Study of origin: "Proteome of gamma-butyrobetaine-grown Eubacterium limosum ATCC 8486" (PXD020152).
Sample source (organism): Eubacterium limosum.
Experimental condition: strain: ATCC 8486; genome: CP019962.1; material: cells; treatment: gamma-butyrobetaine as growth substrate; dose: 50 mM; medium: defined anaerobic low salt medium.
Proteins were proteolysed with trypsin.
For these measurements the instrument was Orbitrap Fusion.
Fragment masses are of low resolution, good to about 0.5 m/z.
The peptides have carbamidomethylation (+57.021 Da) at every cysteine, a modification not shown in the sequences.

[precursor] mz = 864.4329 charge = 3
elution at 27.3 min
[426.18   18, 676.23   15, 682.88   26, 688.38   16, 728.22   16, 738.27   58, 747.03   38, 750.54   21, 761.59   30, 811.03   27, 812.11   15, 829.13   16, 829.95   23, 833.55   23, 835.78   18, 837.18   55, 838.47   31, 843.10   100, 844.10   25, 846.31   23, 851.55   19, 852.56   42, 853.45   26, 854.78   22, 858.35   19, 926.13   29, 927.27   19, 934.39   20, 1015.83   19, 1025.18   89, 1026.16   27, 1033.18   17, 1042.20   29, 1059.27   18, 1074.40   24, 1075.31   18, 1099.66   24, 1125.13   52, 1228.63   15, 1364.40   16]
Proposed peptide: ENVTVVVKDDEPSVDKVVETM(+15.99)DK
Certainty: highly likely
Chemical formula: C109H183N27O43S; Calculated monoisotopic mass: 2590.2684 Da; Precursor error: +3.3 ppm; Bond coverage: 8 of 22; Precursor neutral mass: 2590.277 Da; Order taken from the database: E1-V3, K8-D10, P12-K16, V18-K23
Annotation:
m/z 426.18: b4-H2O
m/z 738.27: y6
m/z 747.03: y13++
m/z 750.54: y20+++
m/z 837.18: y7
m/z 851.55: b8-H2O
m/z 858.35: parent-H2O+++
m/z 926.13: y16++
m/z 1025.18: y18++
m/z 1074.40: y19++
m/z 1099.66: b10
m/z 1125.13: y20++
m/z 1228.63: b11